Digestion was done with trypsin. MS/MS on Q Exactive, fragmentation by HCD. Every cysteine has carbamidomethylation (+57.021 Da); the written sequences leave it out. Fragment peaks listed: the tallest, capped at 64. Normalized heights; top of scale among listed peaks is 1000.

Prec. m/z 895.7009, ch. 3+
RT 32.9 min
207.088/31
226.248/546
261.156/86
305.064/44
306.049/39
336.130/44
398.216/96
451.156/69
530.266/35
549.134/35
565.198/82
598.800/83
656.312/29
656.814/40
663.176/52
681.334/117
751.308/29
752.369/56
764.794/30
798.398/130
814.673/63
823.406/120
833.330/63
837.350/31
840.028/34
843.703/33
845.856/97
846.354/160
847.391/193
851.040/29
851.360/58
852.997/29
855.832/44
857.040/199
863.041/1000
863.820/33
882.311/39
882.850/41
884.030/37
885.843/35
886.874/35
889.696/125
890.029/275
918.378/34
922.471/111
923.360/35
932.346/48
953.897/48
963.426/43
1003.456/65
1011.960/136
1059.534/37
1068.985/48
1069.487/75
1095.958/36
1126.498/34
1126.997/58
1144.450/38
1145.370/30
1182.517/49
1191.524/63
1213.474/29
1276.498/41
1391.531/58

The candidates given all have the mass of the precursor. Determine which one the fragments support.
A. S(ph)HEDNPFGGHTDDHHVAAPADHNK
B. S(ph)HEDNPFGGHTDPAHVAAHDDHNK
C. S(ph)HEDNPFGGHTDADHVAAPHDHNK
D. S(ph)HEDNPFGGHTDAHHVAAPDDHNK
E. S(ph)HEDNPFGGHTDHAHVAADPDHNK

S(ph)HEDNPFGGHTDDHHVAAPADHNK, candidate A.

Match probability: 0.99
Labelled peaks: [(207.088, "b2-H3PO4+"), (261.156, "y2+"), (305.064, "b2+"), (336.130, "b3-H3PO4+"), (398.216, "y3+"), (451.156, "b4-H3PO4+"), (530.266, "y10++"), (549.134, "b4+"), (565.198, "b5-H3PO4+"), (598.800, "y11++"), (656.312, "y12++"), (656.814, "y12++ iso1"), (663.176, "b5+"), (681.334, "y6+"), (752.369, "y7+"), (764.794, "b14-H3PO4++"), (823.406, "y8+"), (833.330, "b15-H3PO4++"), (863.041, "prec-H3PO4+++"), (882.311, "b15++"), (889.696, "prec-H2O+++"), (890.029, "prec-NH3+++"), (918.378, "b17-H3PO4++"), (922.471, "y9+"), (923.360, "b9-H3PO4+"), (953.897, "b18-H3PO4++"), (963.426, "y18++"), (1003.456, "y19-NH3++"), (1011.960, "y19++"), (1059.534, "y10+"), (1068.985, "y20++"), (1069.487, "y20++ iso1"), (1126.498, "y21++"), (1126.997, "y21++ iso1"), (1144.450, "b21++"), (1276.498, "b12-H3PO4+"), (1391.531, "b13-H3PO4+")]